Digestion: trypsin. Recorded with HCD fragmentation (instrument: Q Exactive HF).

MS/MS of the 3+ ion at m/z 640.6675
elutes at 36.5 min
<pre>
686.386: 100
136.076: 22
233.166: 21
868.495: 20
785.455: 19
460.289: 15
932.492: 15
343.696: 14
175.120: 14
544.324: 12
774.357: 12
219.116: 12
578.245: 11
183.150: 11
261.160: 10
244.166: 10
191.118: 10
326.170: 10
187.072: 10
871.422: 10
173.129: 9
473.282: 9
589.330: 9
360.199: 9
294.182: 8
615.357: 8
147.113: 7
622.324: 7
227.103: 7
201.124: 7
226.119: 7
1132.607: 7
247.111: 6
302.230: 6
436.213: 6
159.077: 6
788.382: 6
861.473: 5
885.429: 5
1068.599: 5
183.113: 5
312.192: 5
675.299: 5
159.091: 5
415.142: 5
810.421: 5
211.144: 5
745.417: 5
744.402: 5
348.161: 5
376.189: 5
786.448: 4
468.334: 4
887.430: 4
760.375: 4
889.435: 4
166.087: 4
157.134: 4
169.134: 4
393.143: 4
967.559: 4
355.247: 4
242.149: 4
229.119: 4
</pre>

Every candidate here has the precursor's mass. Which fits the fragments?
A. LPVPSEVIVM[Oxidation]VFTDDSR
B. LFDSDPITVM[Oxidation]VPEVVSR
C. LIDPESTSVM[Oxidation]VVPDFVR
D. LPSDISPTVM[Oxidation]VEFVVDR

B: LFDSDPITVM[Oxidation]VPEVVSR. The counts of b and y ions that match are 2 for A, 14 for B, 1 for C and 2 for D.

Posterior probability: 0.99
Fragment annotation:
y6: 686.386
a2: 233.166
y8-CH4SO: 868.495
y7: 785.455
y4: 460.289
y8: 932.492
y6(2+): 343.696
y1: 175.120
VM[Oxidation]-CO internal: 219.116
b5: 578.245
PI-CO internal: 183.150
b2: 261.160
DPI internal: 326.170
b8-H2O: 871.422
TV-CO internal: 173.129
y5: 589.330
PIT-H2O internal: 294.182
PE internal: 227.103
TV internal: 201.124
y10: 1132.607
VM[Oxidation] internal: 247.111
b7: 788.382
TV-H2O internal: 183.113
PIT internal: 312.192
b6: 675.299
PI internal: 211.144
TVM[Oxidation] internal: 348.161
b3: 376.189
b8: 889.435
y9-CH4SO: 967.559
EV internal: 229.119